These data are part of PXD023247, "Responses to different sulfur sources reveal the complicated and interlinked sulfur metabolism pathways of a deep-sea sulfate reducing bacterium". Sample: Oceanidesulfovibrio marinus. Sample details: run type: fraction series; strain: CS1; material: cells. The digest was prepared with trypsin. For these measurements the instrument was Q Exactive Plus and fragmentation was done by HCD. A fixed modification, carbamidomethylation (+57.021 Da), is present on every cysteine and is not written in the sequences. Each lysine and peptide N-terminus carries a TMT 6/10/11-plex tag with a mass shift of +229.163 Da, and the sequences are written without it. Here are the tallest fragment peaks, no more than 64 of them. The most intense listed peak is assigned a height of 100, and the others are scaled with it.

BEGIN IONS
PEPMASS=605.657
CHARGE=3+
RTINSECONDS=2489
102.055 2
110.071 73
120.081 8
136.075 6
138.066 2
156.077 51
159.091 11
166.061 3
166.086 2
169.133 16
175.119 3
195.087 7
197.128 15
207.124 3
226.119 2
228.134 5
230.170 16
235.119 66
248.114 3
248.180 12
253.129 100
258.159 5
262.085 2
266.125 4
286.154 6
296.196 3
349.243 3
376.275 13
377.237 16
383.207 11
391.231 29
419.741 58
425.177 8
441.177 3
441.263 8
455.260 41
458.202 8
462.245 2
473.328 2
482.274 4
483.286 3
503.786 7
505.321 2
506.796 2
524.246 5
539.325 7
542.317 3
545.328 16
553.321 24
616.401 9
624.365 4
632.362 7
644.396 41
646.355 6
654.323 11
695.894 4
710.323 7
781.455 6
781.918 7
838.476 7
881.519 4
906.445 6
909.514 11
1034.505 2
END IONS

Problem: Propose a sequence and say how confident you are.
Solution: FPAVHGAPVWVGDPH
Match probability: 99%

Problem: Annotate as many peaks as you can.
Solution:
y(1) 156.077
y(2) 253.129
y(4) 425.177
y(5) 524.246
y(6) 710.323
y(8) 906.445
y(10) 1034.505
b(1) 377.237
b(3) 545.328
b(4) 644.396
b(5) 781.455
b(5) 2+ 391.231
b(6) 838.476
b(6) 2+ 419.741
b(7) 909.514
b(7) 2+ 455.260
b(8) 2+ 503.786
b(9) 2+ 553.321
b(10) 2+ 646.355
b(11) 2+ 695.894
b(13) 2+ 781.918
y(1)-H2O 138.066
y(2)-H2O 235.119
a(1) 349.243
a(4) 616.401
a(7) 881.519
internal PV-CO 169.133
internal HG 195.087
internal PV 197.128
internal GAP 226.119
internal VW-CO 258.159
internal HGA 266.125
internal VW 286.154
internal PVW 383.207
internal WVGD 458.202
internal PAVHG 462.245
internal PVWV 482.274
internal PVWVGD 654.323
immonium H 110.071
immonium F 120.081
immonium W 159.091
tag ion 230.170

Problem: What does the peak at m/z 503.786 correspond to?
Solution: The peak at m/z 503.786 is the ion b(8) 2+, which here means the first 8 residues (FPAVHGAP), charge 2+.

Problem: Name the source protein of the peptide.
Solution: Hydro-lyase (E8L03_06735, A0ABX6NFU8), residues 179 to 193; it is shared, with other genes numbering 1.

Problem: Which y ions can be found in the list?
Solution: y1, y2, y4, y5, y6, y8 and y10.